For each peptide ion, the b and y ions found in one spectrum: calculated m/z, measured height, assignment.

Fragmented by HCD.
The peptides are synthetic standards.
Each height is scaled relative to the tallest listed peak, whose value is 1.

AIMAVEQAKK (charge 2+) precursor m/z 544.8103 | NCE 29
(147.113 0.11) <y1>, (185.128 0.52) <b2>, (275.208 0.05) <y2>, (316.169 0.17) <b3>, (346.245 0.05) <y3>, (351.711 0.04) <y6 2+>
(387.206 0.08) <b4>, (452.750 0.69) <y8 2+>, (474.303 0.06) <y4>, (486.274 0.02) <b5>, (509.292 0.11) <y9 2+>, (603.346 0.23) <y5>
(702.414 0.41) <y6>, (773.452 0.63) <y7>, (814.413 0.02) <b8>, (904.492 1.00) <y8>

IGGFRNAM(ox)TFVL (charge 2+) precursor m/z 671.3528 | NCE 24
(132.102 0.06) <y1>, (171.113 0.01) <b2>, (231.170 0.49) <y2>, (378.239 0.04) <y3>, (432.213 0.07) <b8 2+>, (479.286 0.03) <y4>
(482.737 0.42) <b9 2+>, (531.304 0.03) <b5>, (556.271 1.00) <b10 2+>, (605.805 0.69) <b11 2+>, (645.347 0.01) <b6>, (716.384 0.04) <b7>
(863.419 0.12) <b8>, (964.467 0.17) <b9>, (1111.535 0.44) <b10>, (1210.604 0.06) <b11>

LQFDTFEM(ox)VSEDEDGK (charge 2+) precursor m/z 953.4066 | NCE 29
(147.113 0.03) <y1>, (204.134 0.16) <y2>, (242.150 1.00) <b2>, (319.161 0.12) <y3>, (389.218 0.14) <b3>, (448.204 0.12) <y4>
(504.245 0.04) <b4>, (563.231 0.15) <y5>, (605.293 0.04) <b5>, (692.273 0.10) <y6>, (779.305 0.69) <y7>, (832.835 0.05) <y14 2+>
(878.374 0.24) <y8>, (1025.409 0.27) <y9>, (1154.452 0.37) <y10>, (1301.520 0.26) <y11>, (1402.568 0.14) <y12>, (1517.595 0.15) <y13>
(1664.663 0.25) <y14>